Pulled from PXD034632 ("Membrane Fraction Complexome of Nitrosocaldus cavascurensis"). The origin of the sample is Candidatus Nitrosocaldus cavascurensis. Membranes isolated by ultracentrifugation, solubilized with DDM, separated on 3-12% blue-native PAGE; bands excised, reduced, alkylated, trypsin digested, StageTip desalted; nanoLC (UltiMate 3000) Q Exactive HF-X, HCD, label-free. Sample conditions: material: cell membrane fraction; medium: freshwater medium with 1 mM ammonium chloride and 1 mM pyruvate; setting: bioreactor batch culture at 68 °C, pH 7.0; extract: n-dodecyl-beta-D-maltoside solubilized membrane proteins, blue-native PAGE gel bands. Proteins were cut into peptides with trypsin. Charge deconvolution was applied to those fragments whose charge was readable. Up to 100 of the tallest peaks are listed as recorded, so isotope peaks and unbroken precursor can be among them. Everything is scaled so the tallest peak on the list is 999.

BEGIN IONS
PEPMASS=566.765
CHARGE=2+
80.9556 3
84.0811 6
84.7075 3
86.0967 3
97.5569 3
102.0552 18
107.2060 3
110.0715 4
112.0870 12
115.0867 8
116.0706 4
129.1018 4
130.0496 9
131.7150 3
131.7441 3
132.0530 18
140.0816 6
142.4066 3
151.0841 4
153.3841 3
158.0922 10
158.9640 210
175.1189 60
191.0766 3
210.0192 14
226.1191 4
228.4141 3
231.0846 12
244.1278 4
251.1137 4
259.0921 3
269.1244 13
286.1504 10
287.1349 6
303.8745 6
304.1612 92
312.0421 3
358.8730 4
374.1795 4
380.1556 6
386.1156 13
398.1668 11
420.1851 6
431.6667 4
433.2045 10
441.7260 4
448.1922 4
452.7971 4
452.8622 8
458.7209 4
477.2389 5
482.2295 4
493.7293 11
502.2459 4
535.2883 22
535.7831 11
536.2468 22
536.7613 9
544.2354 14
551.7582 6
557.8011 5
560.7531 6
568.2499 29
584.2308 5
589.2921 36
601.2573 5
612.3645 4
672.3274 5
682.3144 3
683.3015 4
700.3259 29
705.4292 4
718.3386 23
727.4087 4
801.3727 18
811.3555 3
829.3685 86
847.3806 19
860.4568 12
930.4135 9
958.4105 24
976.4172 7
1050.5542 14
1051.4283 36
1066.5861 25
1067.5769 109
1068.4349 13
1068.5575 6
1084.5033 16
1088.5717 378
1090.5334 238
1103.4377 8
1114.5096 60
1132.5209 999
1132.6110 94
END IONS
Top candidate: (+42.01)-SREEGVEER
Conf.: 99%
Monoisotopic mass: 1131.5156 Da
Share of listed intensity explained: 50%
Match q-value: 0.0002
Source protein: Large ribosomal subunit protein eL31 (rpl31e, A0A2K5ASF2)
Protein positions: 2-10
Organism: Candidatus Nitrosocaldus
Measured neutral mass: 1131.515 Da
Residues whose order the peaks leave open: none
What each peak is: [(1132.5209, "p"), (304.1612, "y2"), (829.3685, "b7"), (175.1189, "y1"), (589.2921, "y5"), (700.3259, "b6"), (958.4105, "b8"), (718.3386, "y6"), (847.3806, "y7"), (102.0552, "a1"), (801.3727, "a7"), (544.2354, "b4"), (269.1244, "b2-NH3"), (112.0870, "Imm-R-NH3"), (398.1668, "b3-NH3"), (493.7293, "y8-NH3²⁺"), (286.1504, "b2"), (158.0922, "y1-NH3"), (433.2045, "y3"), (930.4135, "a8"), (130.0496, "b1"), (287.1349, "y2-NH3"), (672.3274, "a6"), (584.2308, "b5-NH3"), (601.2573, "b5"), (683.3015, "b6-NH3"), (502.2459, "y8²⁺"), (811.3555, "b7-H2O"), (682.3144, "b6-H2O")]